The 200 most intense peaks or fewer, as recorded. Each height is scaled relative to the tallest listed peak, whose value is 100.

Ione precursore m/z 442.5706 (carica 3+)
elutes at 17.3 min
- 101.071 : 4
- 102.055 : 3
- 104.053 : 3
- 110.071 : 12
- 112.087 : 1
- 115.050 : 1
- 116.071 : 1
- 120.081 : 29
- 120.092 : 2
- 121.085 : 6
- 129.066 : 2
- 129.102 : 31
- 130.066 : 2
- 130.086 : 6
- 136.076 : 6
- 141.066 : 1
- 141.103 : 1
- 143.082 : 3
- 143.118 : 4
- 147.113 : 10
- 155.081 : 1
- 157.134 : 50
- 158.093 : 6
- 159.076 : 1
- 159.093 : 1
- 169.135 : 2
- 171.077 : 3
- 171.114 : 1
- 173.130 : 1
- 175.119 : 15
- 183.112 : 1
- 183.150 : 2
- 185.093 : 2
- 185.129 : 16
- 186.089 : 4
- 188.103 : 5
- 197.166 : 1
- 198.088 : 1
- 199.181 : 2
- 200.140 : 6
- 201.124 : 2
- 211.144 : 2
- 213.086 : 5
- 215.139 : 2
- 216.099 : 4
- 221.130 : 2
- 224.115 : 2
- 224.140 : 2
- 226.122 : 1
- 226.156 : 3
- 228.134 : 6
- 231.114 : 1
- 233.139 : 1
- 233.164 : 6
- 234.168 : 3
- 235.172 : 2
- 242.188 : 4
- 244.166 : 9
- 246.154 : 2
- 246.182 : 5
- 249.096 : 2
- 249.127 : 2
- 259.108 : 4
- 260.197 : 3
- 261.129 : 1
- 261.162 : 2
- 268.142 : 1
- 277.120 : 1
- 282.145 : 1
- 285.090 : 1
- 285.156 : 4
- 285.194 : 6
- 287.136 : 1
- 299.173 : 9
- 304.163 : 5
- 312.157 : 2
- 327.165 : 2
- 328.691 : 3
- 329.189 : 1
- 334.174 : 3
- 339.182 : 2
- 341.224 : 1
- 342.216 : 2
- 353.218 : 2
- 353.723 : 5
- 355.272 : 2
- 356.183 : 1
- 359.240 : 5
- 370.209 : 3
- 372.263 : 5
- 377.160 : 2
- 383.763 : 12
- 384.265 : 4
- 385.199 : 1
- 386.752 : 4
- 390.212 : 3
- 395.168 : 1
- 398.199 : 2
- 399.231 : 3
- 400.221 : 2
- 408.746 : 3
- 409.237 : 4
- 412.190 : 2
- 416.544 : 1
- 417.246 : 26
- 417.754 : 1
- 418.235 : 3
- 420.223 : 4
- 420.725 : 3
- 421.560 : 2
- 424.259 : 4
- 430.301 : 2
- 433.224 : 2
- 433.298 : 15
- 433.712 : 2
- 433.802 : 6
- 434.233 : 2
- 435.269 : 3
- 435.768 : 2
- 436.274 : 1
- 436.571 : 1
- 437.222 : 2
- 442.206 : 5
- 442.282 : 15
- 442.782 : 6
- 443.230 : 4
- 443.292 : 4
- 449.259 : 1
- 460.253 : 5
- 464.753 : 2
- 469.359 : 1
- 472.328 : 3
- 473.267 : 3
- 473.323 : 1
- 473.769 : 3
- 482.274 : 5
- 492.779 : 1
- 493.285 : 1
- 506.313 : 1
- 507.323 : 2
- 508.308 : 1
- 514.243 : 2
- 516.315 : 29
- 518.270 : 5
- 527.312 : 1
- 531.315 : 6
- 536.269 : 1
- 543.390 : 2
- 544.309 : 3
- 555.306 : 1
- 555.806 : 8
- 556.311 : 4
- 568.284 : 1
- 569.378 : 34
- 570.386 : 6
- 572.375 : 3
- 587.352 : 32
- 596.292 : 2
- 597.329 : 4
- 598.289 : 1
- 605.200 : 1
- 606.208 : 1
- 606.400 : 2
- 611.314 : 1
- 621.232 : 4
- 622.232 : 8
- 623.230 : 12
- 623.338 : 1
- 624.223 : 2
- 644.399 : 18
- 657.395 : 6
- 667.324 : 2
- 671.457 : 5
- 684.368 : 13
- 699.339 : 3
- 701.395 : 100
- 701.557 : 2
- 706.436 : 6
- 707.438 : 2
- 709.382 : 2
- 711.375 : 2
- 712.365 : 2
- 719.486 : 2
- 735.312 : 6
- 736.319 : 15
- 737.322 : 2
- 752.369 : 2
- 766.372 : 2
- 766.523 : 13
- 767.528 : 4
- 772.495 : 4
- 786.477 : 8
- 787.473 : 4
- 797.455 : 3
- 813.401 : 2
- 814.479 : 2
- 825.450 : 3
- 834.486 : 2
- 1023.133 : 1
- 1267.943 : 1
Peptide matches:
#1 NTFEQHPLIAR | 0.99
Calculated monoisotopic mass: 1324.6888 Da
Error: +0.9 ppm
Matched intensity: 19%
Bond coverage: 9 of 10
Measured neutral mass: 1324.690 Da
Peptide ends: one end was not made by the enzyme
Order not shown by the fragments: N1-T2
Fragment annotation:
101.071 imm. Q
102.055 imm. E
110.071 imm. H
112.087 imm. R-NH3
120.081 imm. F
121.085 imm. F+i
158.093 y1-NH3
175.119 y1
188.103 a2
198.088 b2-H2O
216.099 b2
246.154 y2
285.194 y5²⁺
342.216 y3-NH3
353.723 y6²⁺
359.240 y3
409.237 y7-NH3²⁺
417.754 y7²⁺
436.571 prec-H2O³⁺
472.328 y4
473.267 y8-H2O²⁺
473.769 y8-H2O²⁺+i
482.274 y8²⁺
555.806 y9²⁺
556.311 y9²⁺+i
569.378 y5
570.386 y5+i
597.329 y10-H2O²⁺
706.436 y6
707.438 y6+i
834.486 y7

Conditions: The study's record names Nitratidesulfovibrio vulgaris str. Hildenborough and Methanococcus maripaludis S2. Recorded for this sample: treatment: monoculture; material: whole cells; medium: CCMA medium, anaerobic, 37 °C; time: stationary phase. Proteins were digested with trypsin. MS instrument: Orbitrap Exploris 480 | fragmentation: HCD.